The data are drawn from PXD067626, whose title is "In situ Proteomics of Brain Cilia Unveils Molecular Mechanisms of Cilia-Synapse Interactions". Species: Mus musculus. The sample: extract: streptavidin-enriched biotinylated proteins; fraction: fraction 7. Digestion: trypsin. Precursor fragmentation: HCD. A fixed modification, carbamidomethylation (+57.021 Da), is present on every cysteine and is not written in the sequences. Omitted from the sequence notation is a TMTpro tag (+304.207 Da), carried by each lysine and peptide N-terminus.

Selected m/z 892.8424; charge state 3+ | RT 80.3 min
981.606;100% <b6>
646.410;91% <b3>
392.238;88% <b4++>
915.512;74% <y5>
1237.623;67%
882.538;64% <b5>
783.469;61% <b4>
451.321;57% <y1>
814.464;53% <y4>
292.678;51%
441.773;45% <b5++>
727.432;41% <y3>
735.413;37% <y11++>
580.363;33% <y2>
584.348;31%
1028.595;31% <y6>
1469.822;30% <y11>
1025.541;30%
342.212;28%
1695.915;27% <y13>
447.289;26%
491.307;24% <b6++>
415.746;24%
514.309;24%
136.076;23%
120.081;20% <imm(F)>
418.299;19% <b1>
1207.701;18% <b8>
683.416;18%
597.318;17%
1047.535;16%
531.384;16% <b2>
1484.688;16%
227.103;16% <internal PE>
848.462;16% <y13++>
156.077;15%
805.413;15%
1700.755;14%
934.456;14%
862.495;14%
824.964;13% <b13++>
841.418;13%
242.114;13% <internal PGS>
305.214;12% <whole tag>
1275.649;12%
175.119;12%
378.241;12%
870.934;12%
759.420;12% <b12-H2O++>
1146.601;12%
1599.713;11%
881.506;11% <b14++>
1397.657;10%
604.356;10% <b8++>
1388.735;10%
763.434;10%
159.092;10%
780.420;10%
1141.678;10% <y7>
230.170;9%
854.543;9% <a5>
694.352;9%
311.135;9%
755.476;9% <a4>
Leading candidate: IIDHVVPEPGSSLLTSFEK (very strong, 99%)
Modifications: only the fixed ones; Error: +0.8 ppm; Intensity explained: 64%; Organism: Mus musculus; Neutral mass: 2675.505 Da; Peptide ends: one end was not made by the enzyme